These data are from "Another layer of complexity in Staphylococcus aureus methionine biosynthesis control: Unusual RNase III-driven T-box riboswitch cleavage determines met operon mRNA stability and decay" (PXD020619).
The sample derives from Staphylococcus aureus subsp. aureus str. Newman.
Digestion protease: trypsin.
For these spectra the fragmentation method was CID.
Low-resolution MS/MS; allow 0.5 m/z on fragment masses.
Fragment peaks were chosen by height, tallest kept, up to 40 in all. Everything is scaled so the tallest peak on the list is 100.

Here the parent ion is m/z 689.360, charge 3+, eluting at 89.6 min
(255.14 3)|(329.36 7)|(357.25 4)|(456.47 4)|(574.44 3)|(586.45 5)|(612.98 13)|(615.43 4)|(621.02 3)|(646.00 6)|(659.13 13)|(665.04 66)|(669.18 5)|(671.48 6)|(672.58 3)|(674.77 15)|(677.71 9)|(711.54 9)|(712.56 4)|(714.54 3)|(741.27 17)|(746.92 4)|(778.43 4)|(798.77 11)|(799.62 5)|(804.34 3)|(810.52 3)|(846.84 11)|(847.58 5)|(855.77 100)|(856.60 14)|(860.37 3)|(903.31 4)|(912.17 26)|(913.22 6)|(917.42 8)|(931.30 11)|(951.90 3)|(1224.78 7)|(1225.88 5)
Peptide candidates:
* [Carbamidomethyl]-WLNDGAKPTDTVHNILSK, 0.85
Mods: carbamidomethylation on the N-terminus
Formula: C91H144N26O29
Theoretical neutral mass: 2065.0593 Da
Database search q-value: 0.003
Protein match: Small ribosomal subunit protein bS16 (rpsP, A6QGD8)
Organism: Staphylococcus aureus
Precursor neutral mass: 2065.058 Da
Ion assignments: {"574.44": "y5", "711.54": "y6 +H", "810.52": "y7 +V", "456.47": "y8(2+) +T", "1224.78": "y11 +PTD", "612.98": "y11(2+)", "741.27": "y14(2+) +GAK", "798.77": "y15(2+) +D", "855.77": "y16(2+) +N", "912.17": "y17(2+) +L", "357.25": "b2 +[Carbamidomethyl]-WL", "586.45": "b4 +ND", "714.54": "b6 +GA", "746.92": "b13(2+)", "860.37": "b15(2+) +NI", "615.43": "a5", "846.84": "y16-18(2+) or y16-17(2+)", "1225.88": "y11 M+1"}